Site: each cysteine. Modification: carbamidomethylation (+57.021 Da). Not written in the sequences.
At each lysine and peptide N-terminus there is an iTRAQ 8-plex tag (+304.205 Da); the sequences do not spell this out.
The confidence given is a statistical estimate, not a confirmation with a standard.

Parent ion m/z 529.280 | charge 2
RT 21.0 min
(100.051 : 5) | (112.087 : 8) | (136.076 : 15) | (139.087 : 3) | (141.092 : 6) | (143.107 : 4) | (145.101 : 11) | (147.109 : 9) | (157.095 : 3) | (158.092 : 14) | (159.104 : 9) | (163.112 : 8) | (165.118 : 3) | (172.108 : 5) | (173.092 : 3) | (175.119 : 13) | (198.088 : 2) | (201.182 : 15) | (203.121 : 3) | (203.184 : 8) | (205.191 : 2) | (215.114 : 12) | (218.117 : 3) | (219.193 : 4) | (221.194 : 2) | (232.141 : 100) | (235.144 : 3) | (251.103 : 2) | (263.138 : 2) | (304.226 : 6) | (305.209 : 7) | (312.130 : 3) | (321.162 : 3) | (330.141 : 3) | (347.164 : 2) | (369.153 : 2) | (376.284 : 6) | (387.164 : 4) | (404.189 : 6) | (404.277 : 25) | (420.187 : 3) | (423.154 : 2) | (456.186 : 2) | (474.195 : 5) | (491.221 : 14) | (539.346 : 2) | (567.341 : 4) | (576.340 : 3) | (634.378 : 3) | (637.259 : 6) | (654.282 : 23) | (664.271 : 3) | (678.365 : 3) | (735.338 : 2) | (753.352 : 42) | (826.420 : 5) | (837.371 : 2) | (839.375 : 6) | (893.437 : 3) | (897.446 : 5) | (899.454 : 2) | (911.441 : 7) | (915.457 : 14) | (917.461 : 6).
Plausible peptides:
* VYSGDGR | very high, 99%
PTMs: only the fixed ones
Elemental formula: C38[13C]7H72N13[15N]O15
Calculated mass: 1056.5507 Da
Explained intensity: 54%
Source protein: Complement component C7 (C7, A0A452EW20)
Residues: 168-174
Residues the ladder does not order: none
Annotated peaks:
175.119  y1
232.141  y2
347.164  y3
404.189  y4
491.221  y5
654.282  y6
404.277  b1
567.341  b2
826.420  b5
158.092  y1-NH3
215.114  y2-NH3
330.141  y3-NH3
387.164  y4-NH3
474.195  y5-NH3
637.259  y6-NH3
376.284  a1
539.346  a2
251.103  YS internal
112.087  R-NH3 immonium
136.076  Y immonium
305.209  tag ion

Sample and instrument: In terms of species, the sample is from Capra hircus. Experimental condition: strain: Anhui white goat; material: ovary; itraq mix: prepubertal and pubertal ovaries. Proteins were cut into peptides with trypsin. Spectra were acquired on Q Exactive HF.